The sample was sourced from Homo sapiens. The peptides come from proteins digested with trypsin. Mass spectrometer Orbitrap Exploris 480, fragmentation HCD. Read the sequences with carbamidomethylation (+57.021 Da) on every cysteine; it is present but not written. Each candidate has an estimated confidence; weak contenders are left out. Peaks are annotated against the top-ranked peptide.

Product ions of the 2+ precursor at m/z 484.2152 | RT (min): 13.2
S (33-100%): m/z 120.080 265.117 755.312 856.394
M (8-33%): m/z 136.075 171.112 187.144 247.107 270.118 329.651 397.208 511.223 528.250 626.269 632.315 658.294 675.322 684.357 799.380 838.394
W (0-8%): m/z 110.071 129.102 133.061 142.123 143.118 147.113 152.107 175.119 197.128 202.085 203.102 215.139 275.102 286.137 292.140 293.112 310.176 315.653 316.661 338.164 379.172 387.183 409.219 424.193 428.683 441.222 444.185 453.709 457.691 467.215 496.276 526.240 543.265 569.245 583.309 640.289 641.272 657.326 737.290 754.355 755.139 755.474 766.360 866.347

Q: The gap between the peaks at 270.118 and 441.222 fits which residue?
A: Gap 171.104: lysine (K) with carbamylation, residue mass 171.101.

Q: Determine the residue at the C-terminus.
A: Asparagine (N)

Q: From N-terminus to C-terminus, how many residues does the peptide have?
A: 7 amino acid residues.

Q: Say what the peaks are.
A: 110.071 immonium H, 120.080 immonium F, 133.061 y1, 136.075 immonium Y, 265.117 a2, 270.118 y2, 275.102 b2-H2O, 293.112 b2, 329.651 y5-NH3^2+, 338.164 y5^2+, 424.193 y3-NH3, 441.222 y3, 511.223 y4-NH3, 528.250 y4, 543.265 internal FSK[Carbamyl]H, 658.294 y5-NH3, 675.322 y5, 838.394 y6

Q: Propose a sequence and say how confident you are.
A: EYFSK[Carbamyl]HN
Est. probability: 90%
Could also be: none

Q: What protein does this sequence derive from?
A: Peroxiredoxin-2 (PRDX2, P32119), residues 192 to 198.

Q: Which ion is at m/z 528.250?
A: That's y4 at m/z 528.250, in other words the last 4 residues (SKHN), charge 1+.

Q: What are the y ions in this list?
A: y1, y2, y3, y4, y5 and y6.

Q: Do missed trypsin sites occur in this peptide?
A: No missed sites.